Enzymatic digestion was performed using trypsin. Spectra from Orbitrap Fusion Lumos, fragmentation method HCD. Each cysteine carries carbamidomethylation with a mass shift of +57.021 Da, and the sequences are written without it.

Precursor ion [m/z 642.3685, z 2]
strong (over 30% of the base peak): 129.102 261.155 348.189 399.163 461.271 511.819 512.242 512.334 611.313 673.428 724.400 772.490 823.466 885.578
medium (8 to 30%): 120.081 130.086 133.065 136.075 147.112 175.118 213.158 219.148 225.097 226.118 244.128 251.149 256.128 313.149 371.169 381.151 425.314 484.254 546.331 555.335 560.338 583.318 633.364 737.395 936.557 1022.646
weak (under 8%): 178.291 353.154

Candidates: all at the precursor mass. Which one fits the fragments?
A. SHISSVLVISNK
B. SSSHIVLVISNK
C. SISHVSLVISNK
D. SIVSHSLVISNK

SSSHIVLVISNK, listed as B.

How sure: 99%
Marked peaks: 129.102 -> y1-H2O | 130.086 -> y1-NH3 | 147.112 -> y1 | 213.158 -> internal IV | 225.097 -> internal SH | 244.128 -> y2-NH3 | 251.149 -> internal HI | 261.155 -> y2 | 348.189 -> y3 | 371.169 -> a4 | 381.151 -> b4-H2O | 399.163 -> b4 | 425.314 -> internal IVLV | 461.271 -> y4 | 484.254 -> a5 | 511.819 -> y9^2+ | 512.242 -> b5 | 546.331 -> y10-H2O^2+ | 555.335 -> y10^2+ | 560.338 -> y5 | 583.318 -> a6 | 611.313 -> b6 | 633.364 -> p-H2O^2+ | 673.428 -> y6 | 724.400 -> b7 | 772.490 -> y7 | 823.466 -> b8 | 885.578 -> y8 | 936.557 -> b9 | 1022.646 -> y9